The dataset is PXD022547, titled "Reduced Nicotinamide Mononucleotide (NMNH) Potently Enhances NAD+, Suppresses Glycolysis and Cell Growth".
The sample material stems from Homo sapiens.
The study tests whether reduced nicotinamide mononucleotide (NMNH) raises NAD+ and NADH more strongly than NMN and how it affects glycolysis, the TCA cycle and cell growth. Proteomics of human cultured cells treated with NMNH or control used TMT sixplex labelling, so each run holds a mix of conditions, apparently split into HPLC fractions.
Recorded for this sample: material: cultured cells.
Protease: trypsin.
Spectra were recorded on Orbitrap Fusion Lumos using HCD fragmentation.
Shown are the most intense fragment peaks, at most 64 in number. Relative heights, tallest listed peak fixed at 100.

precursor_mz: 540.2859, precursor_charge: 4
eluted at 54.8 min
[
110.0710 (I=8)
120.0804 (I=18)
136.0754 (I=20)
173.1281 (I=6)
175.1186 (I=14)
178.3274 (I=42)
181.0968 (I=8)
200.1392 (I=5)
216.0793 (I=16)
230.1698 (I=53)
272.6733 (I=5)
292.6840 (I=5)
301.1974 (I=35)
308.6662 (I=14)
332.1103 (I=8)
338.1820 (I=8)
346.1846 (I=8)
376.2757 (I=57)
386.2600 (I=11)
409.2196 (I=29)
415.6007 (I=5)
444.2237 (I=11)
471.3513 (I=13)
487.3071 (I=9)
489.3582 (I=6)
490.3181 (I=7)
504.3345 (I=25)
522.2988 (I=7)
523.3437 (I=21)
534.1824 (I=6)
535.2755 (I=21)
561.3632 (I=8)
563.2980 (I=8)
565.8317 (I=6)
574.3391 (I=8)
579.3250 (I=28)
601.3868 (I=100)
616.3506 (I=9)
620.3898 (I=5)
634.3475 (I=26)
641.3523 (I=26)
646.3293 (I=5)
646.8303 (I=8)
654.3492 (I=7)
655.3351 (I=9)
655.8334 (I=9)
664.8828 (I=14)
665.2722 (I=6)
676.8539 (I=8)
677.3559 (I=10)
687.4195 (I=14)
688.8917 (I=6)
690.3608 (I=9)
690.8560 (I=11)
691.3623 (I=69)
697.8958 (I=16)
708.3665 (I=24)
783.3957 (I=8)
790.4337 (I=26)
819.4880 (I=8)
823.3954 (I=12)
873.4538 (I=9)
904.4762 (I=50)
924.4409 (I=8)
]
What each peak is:
ion	m/z
y1 +R	175.1186
y2 +Y	338.1820
y3 +A	409.2196
y4 +I	522.2988
y5 +G	579.3250
y6 +E	708.3665
y7 +D	823.3954
y8 +T	924.4409
y9++ +K[TMT6plex]	641.3523
y10++ +L	697.8958
b6	665.2722
y6-H2O	690.3608
y10-H2O++	688.8917
a2	173.1281
int SED	332.1103
int K[TMT6plex]TD	574.3391
int LK[TMT6plex]TD	687.4195
Y immonium	136.0754
whole tag	230.1698
Top hit: LSEDYGVLK[TMT6plex]TDEGIAYR
Match confidence: 0.99
Modified residues: a TMT 6/10/11-plex tag on K9
Calculated mass: 2157.1157 Da
Share of listed intensity explained: 28%
Bond coverage: 11 of 16
Species: Homo sapiens
Observed mass: 2157.114 Da